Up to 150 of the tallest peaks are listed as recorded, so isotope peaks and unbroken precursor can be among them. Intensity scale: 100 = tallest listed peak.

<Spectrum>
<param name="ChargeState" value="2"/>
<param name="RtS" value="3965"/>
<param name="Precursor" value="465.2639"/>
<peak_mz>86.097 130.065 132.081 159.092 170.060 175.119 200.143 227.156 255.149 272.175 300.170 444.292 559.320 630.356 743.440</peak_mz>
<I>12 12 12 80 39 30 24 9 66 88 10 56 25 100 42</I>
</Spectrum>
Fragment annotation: 175.119 (y1 +R), 444.292 (y4 +AVV), 559.320 (y5 +D), 630.356 (y6 +A), 743.440 (y7 +L), 300.170 (b2 +WL), 272.175 (a2), 86.097 (imm. L/I), 159.092 (imm. W)
Best match: WLADAVVR
Estimated confidence: 0.99
Modifications: none
Elemental formula: C43H68N12O11
Calculated monoisotopic mass: 928.5131 Da
Intensity explained: 73%
Bonds covered: 5 of 7
Residues whose order the peaks leave open: A5-V7

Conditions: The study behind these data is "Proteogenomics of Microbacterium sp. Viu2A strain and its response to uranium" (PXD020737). Species: Microbacterium sp. Recorded for this sample: strain: Viu2A. Proteins were cut into peptides with trypsin. For these measurements the instrument was Q Exactive HF.